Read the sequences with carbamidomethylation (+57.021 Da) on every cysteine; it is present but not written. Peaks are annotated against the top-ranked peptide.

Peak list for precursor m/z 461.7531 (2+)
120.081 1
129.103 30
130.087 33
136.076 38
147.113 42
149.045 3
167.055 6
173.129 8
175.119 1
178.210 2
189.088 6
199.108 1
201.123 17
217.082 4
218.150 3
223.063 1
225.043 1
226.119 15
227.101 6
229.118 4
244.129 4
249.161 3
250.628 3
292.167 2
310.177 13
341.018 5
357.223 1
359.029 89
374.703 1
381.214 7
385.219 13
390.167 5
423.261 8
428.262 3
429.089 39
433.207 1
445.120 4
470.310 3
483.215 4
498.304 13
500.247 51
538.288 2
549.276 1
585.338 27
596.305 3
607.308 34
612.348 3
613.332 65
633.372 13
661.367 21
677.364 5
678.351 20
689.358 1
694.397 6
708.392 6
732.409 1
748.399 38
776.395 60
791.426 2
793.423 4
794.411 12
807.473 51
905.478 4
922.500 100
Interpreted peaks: 129.103 is y1-H2O, 130.087 is y1-NH3, 136.076 is immonium Y, 147.113 is y1, 201.123 is a2, 229.118 is b2, 250.628 is b4^2, 292.167 is y2-H2O, 310.177 is y2, 357.223 is a3, 385.219 is b3, 423.261 is y3, 498.304 is IRDL internal, 500.247 is b4, 538.288 is y4, 585.338 is a5, 596.305 is b5-NH3, 613.332 is b5, 677.364 is y5-NH3, 748.399 is a6, 776.395 is b6, 807.473 is y6, 922.500 is parent
Candidates, best first:
- DIRDLYK (confidence 0.99)
Formula: C41H67N11O13 | Monoisotopic mass: 921.4920 Da | Mass error: -0.4 ppm | Matched intensity: 63% | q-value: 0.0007 | Measured neutral mass: 921.492 Da | Stretches of unproven order: none

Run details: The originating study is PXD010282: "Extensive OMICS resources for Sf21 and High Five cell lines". The study covers Spodoptera frugiperda and Trichoplusia ni. Sample conditions: strain: High Five; material: cells; extract: tryptic peptides, high pH reversed-phase prefractionated; method: MaxQuant Andromeda peak list, HCD FTMS. Proteolysis: trypsin. The software merged each recognised isotope cluster into one peak at charge 1.